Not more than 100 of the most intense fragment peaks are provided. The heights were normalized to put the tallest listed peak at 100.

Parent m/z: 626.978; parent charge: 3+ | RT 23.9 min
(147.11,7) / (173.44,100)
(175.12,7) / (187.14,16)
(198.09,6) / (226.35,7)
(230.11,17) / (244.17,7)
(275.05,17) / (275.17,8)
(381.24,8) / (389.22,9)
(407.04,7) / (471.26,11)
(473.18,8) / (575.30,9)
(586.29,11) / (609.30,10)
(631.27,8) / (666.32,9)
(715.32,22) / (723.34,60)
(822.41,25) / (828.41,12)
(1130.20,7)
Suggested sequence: NKDIDEITQVGGGYNQK
Est. probability: 99%
Other possibilities: none
Modified residues: none
Matched intensity: 50%
Backbone bonds with an ion: 11 of 16
Protein's organism: Clostridioides difficile
Precursor neutral mass: 1877.912 Da
Order not shown by the fragments: N1-I4, T8-Q9, G13-Y14
Peak labels:
| m/z | ion |
|---|---|
| 147.11 | y1 |
| 230.11 | internal TQ |
| 275.17 | y2 |
| 389.22 | y3 |
| 471.26 | b4 |
| 586.29 | b5 |
| 609.30 | y5 |
| 666.32 | y6 |
| 715.32 | b6 |
| 723.34 | y7 |
| 822.41 | y8 |
| 828.41 | b7 |

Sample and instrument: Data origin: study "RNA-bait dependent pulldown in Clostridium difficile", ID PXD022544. This sample is of Clostridioides difficile 630 origin. Sample conditions: strain: 630; material: cell lysate; extract: RNA-bait pull-down eluate (streptavidin beads). The protease used was trypsin. The instrument was Orbitrap Fusion, and the fragmentation method was HCD.